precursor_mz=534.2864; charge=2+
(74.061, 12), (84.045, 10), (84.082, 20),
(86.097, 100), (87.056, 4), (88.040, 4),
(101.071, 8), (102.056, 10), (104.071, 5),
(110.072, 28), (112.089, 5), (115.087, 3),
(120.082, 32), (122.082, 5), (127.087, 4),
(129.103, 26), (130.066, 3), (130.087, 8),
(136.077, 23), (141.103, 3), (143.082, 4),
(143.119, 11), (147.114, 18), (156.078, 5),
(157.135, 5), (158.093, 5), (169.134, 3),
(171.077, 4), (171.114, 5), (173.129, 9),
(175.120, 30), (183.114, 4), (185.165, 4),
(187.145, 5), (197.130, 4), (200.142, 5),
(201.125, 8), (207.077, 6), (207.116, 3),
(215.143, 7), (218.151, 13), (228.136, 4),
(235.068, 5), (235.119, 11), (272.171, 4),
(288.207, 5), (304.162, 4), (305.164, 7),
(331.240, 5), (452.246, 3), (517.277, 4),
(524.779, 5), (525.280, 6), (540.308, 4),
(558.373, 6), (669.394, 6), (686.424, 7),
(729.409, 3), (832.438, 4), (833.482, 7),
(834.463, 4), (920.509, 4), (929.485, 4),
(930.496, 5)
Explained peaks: y1 = 147.114, y2 = 218.151, y3 = 331.240, y6 = 686.424, y7 = 833.482, y8 = 920.509, y1-H2O = 129.103, y1-NH3 = 130.087, y2-H2O = 200.142, y2-NH3 = 201.125, y6-NH3 = 669.394, y8-NH3^2 = 452.246, b2-CH4SO = 171.077, a2 = 207.077, precursor-H2O^2 = 525.280, immonium Q-NH3 = 84.045, immonium K-NH3 = 84.082, immonium L/I = 86.097, immonium N = 87.056, immonium Q = 101.071, immonium F = 120.082
Best hit: M(+15.99)SFQNLLAK
Certainty: 99%
PTMs: oxidation on M1
Elemental formula: C47H78N12O14S
Calculated mass: 1066.5481 Da
Error: +9.5 ppm
Cleavages seen: 6 of 8
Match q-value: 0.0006
Source protein: AP-3 complex subunit delta-1 (AP3D1, O14617)
Location: 1079-1087
Observed mass: 1066.558 Da

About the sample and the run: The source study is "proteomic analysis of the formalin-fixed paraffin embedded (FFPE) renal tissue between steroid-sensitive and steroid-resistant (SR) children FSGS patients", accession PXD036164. Organism of origin: Homo sapiens. Enzyme used for proteolysis: trypsin. MS instrument: Q Exactive HF | fragmentation: HCD.